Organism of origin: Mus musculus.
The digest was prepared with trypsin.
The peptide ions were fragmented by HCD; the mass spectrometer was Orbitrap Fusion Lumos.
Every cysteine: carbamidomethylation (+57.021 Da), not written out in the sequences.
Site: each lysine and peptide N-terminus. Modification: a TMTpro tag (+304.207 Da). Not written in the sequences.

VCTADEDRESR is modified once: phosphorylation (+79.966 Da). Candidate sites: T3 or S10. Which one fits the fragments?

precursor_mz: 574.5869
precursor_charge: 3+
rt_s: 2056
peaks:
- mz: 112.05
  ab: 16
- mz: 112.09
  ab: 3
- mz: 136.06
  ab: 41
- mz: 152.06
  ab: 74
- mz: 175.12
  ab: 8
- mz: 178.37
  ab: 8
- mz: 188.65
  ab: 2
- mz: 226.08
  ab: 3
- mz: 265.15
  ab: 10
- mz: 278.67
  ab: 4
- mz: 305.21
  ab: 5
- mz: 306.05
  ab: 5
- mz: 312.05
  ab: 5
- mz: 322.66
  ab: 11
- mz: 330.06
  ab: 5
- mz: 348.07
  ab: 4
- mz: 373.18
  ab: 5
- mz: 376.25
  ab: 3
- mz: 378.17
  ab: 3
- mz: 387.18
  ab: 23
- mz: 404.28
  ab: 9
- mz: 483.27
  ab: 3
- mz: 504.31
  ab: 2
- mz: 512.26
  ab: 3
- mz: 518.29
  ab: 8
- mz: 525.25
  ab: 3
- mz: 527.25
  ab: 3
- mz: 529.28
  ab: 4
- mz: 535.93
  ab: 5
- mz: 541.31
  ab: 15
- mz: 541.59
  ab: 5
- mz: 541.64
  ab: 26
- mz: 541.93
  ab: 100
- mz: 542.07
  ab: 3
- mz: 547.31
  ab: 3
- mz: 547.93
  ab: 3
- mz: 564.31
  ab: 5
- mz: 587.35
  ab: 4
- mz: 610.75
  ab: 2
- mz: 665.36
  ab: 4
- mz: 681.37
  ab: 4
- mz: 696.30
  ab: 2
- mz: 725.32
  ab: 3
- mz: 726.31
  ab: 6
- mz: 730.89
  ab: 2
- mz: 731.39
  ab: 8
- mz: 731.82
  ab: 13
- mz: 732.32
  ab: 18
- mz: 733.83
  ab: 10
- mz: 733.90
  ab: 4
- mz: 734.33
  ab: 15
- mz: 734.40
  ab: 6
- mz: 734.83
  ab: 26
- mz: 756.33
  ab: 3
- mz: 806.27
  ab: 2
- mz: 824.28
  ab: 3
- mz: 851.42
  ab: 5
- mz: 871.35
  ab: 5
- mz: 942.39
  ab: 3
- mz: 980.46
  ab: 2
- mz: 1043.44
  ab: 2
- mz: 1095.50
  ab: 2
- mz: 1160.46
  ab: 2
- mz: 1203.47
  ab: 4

S10, not T3, is consistent with b3 at 665.36, b5 at 851.42 and b6 at 980.46. Site = S10; peptide = VCTADEDRES(ph)R.

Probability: 99%
Assigned peaks: Imm-R-NH3 (112.09), y1 (175.12), y4-H3PO4++ (265.15), intact tag (305.21), y5-H3PO4++ (322.66), y3-H3PO4 (373.18), y6-H3PO4++ (387.18), b1 (404.28), y4-H3PO4 (529.28), parent-H3PO4+++ (541.93), b2 (564.31), y10-H3PO4++ (610.75), b3 (665.36), b5 (851.42), b6 (980.46), b7 (1095.50)